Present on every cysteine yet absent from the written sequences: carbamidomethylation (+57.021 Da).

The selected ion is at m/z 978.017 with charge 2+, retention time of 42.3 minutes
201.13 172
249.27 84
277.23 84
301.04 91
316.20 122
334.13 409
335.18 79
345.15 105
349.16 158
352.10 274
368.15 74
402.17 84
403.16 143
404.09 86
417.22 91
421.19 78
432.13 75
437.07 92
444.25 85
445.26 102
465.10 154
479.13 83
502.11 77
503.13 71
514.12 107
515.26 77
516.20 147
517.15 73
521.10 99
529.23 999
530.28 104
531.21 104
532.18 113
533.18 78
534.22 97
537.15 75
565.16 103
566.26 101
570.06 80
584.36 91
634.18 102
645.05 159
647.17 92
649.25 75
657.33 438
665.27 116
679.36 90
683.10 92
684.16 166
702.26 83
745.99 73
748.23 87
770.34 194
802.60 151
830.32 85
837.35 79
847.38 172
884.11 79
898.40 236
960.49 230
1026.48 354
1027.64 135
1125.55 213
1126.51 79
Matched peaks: 334.13 b3-H2O; 345.15 y3; 352.10 b3; 432.13 y4; 437.07 a4; 465.10 b4; 529.23 y5; 530.28 y5 13C; 534.22 b5-H2O; 645.05 y11^2+; 649.25 b6-H2O; 657.33 y6; 702.26 y12^2+; 745.99 y13^2+; 770.34 y7; 802.60 y14^2+; 830.32 b7; 884.11 y15^2+; 898.40 y8; 1026.48 y9; 1027.64 y9 13C; 1125.55 y10; 1126.51 y10 13C
Proposed peptide: TSYLSDYVQQIKPSGIR
Match confidence: 99%
Monoisotopic mass: 1954.0160 Da
Share of listed intensity explained: 52%
Bond coverage: 13 of 16
Protein: Putative aminotransferase YugH (yugH, Q795M6)
Organism: Bacillus subtilis
Order not fixed by the main ion series: T1-S2, G15-R17

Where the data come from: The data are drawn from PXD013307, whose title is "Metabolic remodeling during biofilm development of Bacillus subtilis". The sample was obtained from Bacillus subtilis subsp. subtilis NCIB 3610 = ATCC 6051 = DSM 10. Sample conditions: strain: NCIB 3610; material: pellicle biofilm cells; time: 28 h. The proteins were cleaved with trypsin. These are HCD spectra. Low-resolution MS/MS; allow 0.5 m/z on fragment masses.